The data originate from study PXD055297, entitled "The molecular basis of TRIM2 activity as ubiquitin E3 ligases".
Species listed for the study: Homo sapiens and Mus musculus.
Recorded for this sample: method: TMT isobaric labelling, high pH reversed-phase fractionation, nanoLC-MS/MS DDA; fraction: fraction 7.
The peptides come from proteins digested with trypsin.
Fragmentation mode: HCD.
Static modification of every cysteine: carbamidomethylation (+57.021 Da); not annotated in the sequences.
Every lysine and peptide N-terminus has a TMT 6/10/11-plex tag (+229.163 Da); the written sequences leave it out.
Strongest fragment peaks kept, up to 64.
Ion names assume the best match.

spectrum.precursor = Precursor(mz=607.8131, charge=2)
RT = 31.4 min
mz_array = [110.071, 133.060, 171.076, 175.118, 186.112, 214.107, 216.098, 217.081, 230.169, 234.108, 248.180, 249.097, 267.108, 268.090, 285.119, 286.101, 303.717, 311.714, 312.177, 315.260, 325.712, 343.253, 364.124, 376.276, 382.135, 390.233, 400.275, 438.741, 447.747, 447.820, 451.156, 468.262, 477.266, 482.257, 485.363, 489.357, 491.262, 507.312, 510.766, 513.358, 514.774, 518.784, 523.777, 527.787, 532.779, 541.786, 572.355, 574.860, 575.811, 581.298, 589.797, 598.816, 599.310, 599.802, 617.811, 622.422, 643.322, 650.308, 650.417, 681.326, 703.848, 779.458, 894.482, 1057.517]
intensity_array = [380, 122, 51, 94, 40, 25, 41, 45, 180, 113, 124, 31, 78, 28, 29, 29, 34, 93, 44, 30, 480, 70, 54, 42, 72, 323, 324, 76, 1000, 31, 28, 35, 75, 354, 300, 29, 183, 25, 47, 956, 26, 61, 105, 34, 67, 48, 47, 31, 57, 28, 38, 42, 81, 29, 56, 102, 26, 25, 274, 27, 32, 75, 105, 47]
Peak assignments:
133.06  y1
234.11  y2
343.25  b1
400.28  b2
513.36  b3
650.42  b4
325.71  b4²⁺
779.46  b5
390.23  b5²⁺
894.48  b6
447.75  b6²⁺
491.26  b7²⁺
541.79  b8²⁺
216.10  y2-H2O
217.08  y2-NH3
438.74  b6-H2O²⁺
482.26  b7-H2O²⁺
532.78  b8-H2O²⁺
315.26  a1
485.36  a3
622.42  a4
249.10  int HE-H2O
267.11  int HE
364.12  int HED-H2O
382.14  int HED
110.07  Imm-H
230.17  intact tag
Top hit: LGIHEDSTN
Posterior probability: 99%
Modifications: only the fixed ones
Chemical formula: C48[13C]4H84N13[15N]O19
Share of listed intensity explained: 78%
Neutral mass: 1213.612 Da